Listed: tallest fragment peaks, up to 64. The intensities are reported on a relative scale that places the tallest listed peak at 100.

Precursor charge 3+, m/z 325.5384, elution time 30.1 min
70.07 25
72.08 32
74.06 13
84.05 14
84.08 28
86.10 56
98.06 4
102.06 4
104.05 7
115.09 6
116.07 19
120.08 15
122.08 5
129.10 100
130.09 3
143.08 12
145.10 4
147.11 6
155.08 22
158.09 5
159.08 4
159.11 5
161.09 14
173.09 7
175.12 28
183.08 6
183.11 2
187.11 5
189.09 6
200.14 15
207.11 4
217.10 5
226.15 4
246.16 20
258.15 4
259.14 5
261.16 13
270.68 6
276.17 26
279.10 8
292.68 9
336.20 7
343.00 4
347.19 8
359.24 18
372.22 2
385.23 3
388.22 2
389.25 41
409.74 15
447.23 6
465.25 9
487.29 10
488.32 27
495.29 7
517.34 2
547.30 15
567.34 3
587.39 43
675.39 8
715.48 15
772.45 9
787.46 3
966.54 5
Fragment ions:
ion	m/z
y1	175.12
y2	276.17
y3	389.25
y4	488.32
y5	587.39
y6	715.48
b2	189.09
b4	388.22
b5	487.29
y1-NH3	158.09
y2-NH3	259.14
y3-NH3	372.22
a2	161.09
imm(V)	72.08
imm(T)	74.06
imm(K-NH3)	84.08
imm(L/I)	86.10
First choice: STAKVVLTR
ID confidence: 0.99
Modified residues: none
Chemical formula: C42H79N13O13
Mass error: +1.4 ppm
Share of listed intensity explained: 42%
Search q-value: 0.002
Neutral mass: 973.593 Da

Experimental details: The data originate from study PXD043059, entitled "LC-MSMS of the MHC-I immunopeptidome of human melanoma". Sampled organism(s): Homo sapiens. Conditions of this sample: extract: MHC class I immunoprecipitated peptides. Measurement was carried out with no protease digestion. Mass spectrometer used: orbitrap.